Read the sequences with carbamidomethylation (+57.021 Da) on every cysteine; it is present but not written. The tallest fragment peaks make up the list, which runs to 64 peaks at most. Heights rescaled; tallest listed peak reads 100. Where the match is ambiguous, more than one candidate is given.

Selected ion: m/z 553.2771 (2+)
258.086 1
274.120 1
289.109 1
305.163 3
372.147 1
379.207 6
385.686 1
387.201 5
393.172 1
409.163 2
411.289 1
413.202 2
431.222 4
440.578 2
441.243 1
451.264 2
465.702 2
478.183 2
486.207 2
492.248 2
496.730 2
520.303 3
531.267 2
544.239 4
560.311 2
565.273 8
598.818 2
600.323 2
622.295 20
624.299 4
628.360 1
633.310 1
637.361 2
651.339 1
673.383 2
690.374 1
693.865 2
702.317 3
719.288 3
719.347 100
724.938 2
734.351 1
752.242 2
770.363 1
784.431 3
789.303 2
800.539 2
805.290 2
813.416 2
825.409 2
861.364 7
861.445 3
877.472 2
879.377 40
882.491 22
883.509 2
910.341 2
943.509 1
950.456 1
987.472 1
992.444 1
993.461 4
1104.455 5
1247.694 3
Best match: ILCPGGEGFR
Match probability: 99%
PTMs: only the fixed ones | Bonds covered: 6 of 9 | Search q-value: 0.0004 | Protein match: Fibrillin-1 (FBN1, P35555) | Position in protein: 1587-1596 | Species: Homo sapiens | Precursor neutral mass: 1104.540 Da | Order not fixed by the main ion series: G6-E7, G8-R10
Marked peaks:
258.086 1 ?
274.120 1 internal-LC
289.109 1 ?
305.163 3 y2-NH3
372.147 1 ?
379.207 6 y3
385.686 1 ?
387.201 5 b3
393.172 1 ?
409.163 2 ?
411.289 1 ?
413.202 2 ?
431.222 4 ?
440.578 2 ?
441.243 1 ?
451.264 2 ?
465.702 2 ?
478.183 2 ?
486.207 2 ?
492.248 2 ?
496.730 2 y9(2+)
520.303 3 ?
531.267 2 ?
544.239 4 ?
560.311 2 ?
565.273 8 y5
598.818 2 ?
600.323 2 ?
622.295 20 y6
624.299 4 ?
628.360 1 ?
633.310 1 ?
637.361 2 ?
651.339 1 ?
673.383 2 ?
690.374 1 ?
693.865 2 ?
702.317 3 y7-NH3
719.288 3 ?
719.347 100 y7
724.938 2 ?
734.351 1 ?
752.242 2 ?
770.363 1 ?
784.431 3 ?
789.303 2 ?
800.539 2 ?
805.290 2 ?
813.416 2 ?
825.409 2 ?
861.364 7 y8-H2O
861.445 3 ?
877.472 2 ?
879.377 40 y8
882.491 22 ?
883.509 2 ?
910.341 2 ?
943.509 1 ?
950.456 1 ?
987.472 1 ?
992.444 1 y9
993.461 4 ?
1104.455 5 ?
1247.694 3 ?

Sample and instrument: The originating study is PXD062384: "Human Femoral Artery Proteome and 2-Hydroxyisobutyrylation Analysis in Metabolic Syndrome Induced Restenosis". In terms of species, the sample is from Homo sapiens. The study examines how metabolic syndrome relates to restenosis after stenting in peripheral arterial disease, profiling the proteome and lysine 2-hydroxyisobutyrylation (Khib) in human femoral artery tissue. Whole-proteome and Khib-modified peptide analyses were performed on restenotic vessels from patients with and without metabolic syndrome. Digestion of the proteins employed trypsin. The spectra were recorded on timsTOF Pro. Peaks come from MaxQuant's processed lists, in which most multiply charged fragments are given as 1+.